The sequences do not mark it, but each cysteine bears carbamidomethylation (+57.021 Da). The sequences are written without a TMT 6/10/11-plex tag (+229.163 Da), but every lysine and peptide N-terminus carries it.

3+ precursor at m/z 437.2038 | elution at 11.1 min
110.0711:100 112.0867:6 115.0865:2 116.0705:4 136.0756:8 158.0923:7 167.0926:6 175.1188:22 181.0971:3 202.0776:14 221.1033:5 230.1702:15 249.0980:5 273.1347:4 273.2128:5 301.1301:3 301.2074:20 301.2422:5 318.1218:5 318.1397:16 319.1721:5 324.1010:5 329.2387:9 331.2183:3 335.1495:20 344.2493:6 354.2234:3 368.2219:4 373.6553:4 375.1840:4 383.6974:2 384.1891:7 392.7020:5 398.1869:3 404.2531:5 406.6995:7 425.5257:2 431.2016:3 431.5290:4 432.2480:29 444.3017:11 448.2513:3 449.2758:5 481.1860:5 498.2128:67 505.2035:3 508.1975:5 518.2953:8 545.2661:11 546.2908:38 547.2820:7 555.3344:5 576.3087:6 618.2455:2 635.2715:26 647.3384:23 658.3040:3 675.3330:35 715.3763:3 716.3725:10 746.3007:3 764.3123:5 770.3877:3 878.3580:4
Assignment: AMNEHYCR
Reliability: high
Calculated monoisotopic mass: 1308.5906 Da
Error: -0.8 ppm
Matched intensity: 76%
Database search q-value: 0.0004
Measured neutral mass: 1308.590 Da
Termini: one end was not made by the enzyme
Peak labels:
110.0711 100 immonium H
112.0867 6 immonium R-NH3
115.0865 2 ?
116.0705 4 ?
136.0756 8 immonium Y
158.0923 7 y1-NH3
167.0926 6 ?
175.1188 22 y1
181.0971 3 ?
202.0776 14 ?
221.1033 5 ?
230.1702 15 cleaved tag
249.0980 5 ?
273.1347 4 int HY-CO
273.2128 5 a1
301.1301 3 int HY
301.2074 20 b1
301.2422 5 ?
318.1218 5 y2-NH3
318.1397 16 y4++
319.1721 5 ?
324.1010 5 int YC
329.2387 9 ?
331.2183 3 ?
335.1495 20 y2
344.2493 6 ?
354.2234 3 ?
368.2219 4 ?
373.6553 4 y5-H2O++
375.1840 4 ?
383.6974 2 ?
384.1891 7 ?
392.7020 5 ?
398.1869 3 b5-NH3++
404.2531 5 a2
406.6995 7 b5++
425.5257 2 ?
431.2016 3 precursor-H2O+++
431.5290 4 precursor-NH3+++
432.2480 29 b2
444.3017 11 ?
448.2513 3 ?
449.2758 5 ?
481.1860 5 y3-NH3
498.2128 67 y3
505.2035 3 y7++
508.1975 5 ?
518.2953 8 a3
545.2661 11 ?
546.2908 38 b3
547.2820 7 ?
555.3344 5 ?
576.3087 6 ?
618.2455 2 y4-NH3
635.2715 26 y4
647.3384 23 a4
658.3040 3 b4-NH3
675.3330 35 b4
715.3763 3 ?
716.3725 10 ?
746.3007 3 y5-H2O
764.3123 5 y5
770.3877 3 ?
878.3580 4 y6

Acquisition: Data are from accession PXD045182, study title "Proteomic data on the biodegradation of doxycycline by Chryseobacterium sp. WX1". Derived from Chryseobacterium sp. P567. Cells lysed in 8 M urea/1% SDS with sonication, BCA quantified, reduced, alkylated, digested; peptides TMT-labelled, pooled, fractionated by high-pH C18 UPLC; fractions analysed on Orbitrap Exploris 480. Experimental condition: strain: WX1; material: cells; time: 24 h; medium: doxycycline degradation medium. Digestion enzyme: trypsin. Instrument and fragmentation method: Orbitrap Exploris 480, HCD.